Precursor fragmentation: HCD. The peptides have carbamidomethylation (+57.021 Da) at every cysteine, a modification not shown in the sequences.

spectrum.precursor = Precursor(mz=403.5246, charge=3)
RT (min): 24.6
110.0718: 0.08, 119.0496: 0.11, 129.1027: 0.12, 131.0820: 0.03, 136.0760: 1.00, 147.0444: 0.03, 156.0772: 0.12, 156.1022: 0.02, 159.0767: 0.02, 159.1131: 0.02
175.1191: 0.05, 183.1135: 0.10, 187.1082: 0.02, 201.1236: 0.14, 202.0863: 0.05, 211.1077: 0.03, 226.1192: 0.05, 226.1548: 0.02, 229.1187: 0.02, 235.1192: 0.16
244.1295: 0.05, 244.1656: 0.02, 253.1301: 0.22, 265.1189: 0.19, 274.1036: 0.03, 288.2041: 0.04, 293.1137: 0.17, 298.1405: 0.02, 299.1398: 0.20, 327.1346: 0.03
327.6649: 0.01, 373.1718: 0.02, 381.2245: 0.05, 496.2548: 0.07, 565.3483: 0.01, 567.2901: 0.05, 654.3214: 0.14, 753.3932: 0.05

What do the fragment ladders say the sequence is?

The neutral mass of the precursor (m/z 403.5246, 3+) is 1207.552 Da.

Take water plus a proton (19.018) as the start and read the y series from the C-terminus:
y1 156.0772: +137.0594 = H
y2 253.1301: +97.0529 = P
y3 381.2245: +128.0944 = K
y4 496.2548: +115.0303 = D
y5 567.2901: +71.0353 = A
y6 654.3214: +87.0313 = S
y7 753.3932: +99.0718 = V
The gap from the last y ion to the whole peptide (MH+) is 455.17, which corresponds to an open gap

What the steps support is [gap 455.17]VSADKPH; they leave the rest open.

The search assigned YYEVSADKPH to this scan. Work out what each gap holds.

YYE weighs 455.169, for the gap of 455.17.
Its calculated mass is 1207.551 Da, and the precursor gives 1207.552.

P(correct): 99%
Matched peaks: Imm-H = 110.0718 | int. SA-CO = 131.0820 | Imm-Y = 136.0760 | y1 = 156.0772 | int. SA = 159.0767 | int. VS-CO = 159.1131 | int. VS = 187.1082 | int. EV-CO = 201.1236 | int. EV-H2O = 211.1077 | int. KP = 226.1548 | int. EV = 229.1187 | y2-H2O = 235.1192 | int. DK = 244.1295 | y2 = 253.1301 | int. YE-CO = 265.1189 | int. SAD = 274.1036 | int. YE = 293.1137 | a2 = 299.1398 | b2 = 327.1346 | y6++ = 327.6649 | int. VSAD = 373.1718 | y3 = 381.2245 | y4 = 496.2548 | y5 = 567.2901 | y6 = 654.3214 | y7 = 753.3932